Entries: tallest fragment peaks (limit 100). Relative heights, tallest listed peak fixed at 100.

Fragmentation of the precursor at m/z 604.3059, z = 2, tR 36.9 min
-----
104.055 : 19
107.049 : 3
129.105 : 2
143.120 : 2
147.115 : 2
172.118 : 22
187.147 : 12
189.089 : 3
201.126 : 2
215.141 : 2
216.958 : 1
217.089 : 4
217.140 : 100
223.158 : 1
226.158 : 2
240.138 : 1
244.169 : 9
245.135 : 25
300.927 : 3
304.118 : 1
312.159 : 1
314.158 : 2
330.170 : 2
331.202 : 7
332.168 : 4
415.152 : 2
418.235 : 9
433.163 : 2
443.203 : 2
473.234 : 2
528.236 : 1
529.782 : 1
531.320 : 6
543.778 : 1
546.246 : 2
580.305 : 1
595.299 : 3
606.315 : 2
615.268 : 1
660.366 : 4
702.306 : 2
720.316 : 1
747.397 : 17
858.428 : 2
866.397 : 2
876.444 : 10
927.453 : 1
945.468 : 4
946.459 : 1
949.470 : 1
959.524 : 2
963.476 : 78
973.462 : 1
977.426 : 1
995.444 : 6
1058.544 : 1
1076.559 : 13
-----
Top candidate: MLSESEISSPK (0.99)
Calculated mass: 1206.5802 Da; From protein: Arginine deiminase (arcA, A0AAW9JM70); Residues: 90-100; Order not shown by the fragments: none
Peak labels: 217.140: a2+ | 963.476: y9+ | 245.135: b2+ | 104.055: imm M | 747.397: y7+ | 1076.559: y10+ | 876.444: y8+ | 244.169: y2+ | 418.235: y4+ | 331.202: y3+ | 531.320: y5+ | 660.366: y6+ | 332.168: b3+ | 945.468: y9-H2O+ | 595.299: precursor-H2O++ | 473.234: y9-H2O++ | 201.126: internal LS | 129.105: y1-H2O+ | 314.158: b3-H2O+ | 858.428: y8-H2O+ | 443.203: b4-H2O+ | 433.163: internal SESE | 147.115: y1+ | 226.158: y2-H2O+ | 330.170: internal LSE | 1058.544: y10-H2O+ | 529.782: y10-H2O++ | 304.118: internal SES | 312.159: internal LSE-H2O

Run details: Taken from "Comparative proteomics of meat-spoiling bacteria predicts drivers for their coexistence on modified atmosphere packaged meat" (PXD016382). Protein digestion was performed with trypsin. Note that the data were acquired on Q Exactive HF-X with HCD fragmentation.